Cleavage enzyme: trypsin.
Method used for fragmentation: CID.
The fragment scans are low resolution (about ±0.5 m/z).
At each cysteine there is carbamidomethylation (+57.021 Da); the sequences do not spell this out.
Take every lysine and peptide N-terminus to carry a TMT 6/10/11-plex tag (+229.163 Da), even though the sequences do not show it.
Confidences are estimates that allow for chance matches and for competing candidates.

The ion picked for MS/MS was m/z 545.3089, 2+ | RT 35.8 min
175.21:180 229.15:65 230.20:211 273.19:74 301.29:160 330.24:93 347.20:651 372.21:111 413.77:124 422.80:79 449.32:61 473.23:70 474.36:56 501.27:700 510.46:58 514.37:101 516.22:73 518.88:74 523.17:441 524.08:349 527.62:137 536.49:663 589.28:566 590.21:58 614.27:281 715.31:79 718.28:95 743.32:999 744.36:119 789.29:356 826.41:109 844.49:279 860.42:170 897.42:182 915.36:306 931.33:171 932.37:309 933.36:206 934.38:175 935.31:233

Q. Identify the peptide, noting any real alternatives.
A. {"AAELETAR": 0.99}

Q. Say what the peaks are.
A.
175.21	y1
229.15	y2-NH3
273.19	a1
301.29	b1
330.24	y3-NH3
347.20	y3
372.21	b2
473.23	a3
501.27	b3
536.49	prec-H2O++
589.28	y5
590.21	y5 iso1
614.27	b4
715.31	a5
718.28	y6
743.32	b5
744.36	b5 iso1
789.29	y7
826.41	b6-H2O
844.49	b6
897.42	b7-H2O
915.36	b7

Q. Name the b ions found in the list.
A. b1, b2, b3, b4, b5, b6 and b7.